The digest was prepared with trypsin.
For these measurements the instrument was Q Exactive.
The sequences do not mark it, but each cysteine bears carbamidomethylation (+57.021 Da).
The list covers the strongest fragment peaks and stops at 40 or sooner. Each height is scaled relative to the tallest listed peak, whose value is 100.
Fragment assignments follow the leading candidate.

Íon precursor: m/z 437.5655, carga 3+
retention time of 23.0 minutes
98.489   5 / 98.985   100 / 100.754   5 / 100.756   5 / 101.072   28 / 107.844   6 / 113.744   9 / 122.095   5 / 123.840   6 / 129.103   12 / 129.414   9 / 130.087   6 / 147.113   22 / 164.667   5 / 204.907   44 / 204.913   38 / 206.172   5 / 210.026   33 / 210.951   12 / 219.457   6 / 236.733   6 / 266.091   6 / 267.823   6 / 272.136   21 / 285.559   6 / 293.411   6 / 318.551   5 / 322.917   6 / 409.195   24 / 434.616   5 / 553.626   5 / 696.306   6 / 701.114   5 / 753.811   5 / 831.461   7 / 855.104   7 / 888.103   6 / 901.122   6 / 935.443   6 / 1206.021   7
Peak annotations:
m/z 147.113: y1
m/z 831.461: y7
m/z 272.136: b2
m/z 409.195: b3
m/z 696.306: b6
m/z 129.103: y1-H2O
m/z 130.087: y1-NH3
m/z 101.072: imm Q
Likeliest peptide: RDHASEVQQLK, probability 99%
Modifications: none
Elemental formula: C54H91N19O19
Error: +0.6 ppm
Intensity explained: 25%
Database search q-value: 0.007
Neutral mass: 1309.675 Da
Order not shown by the fragments: R1-D2, S5-E6, V7-L10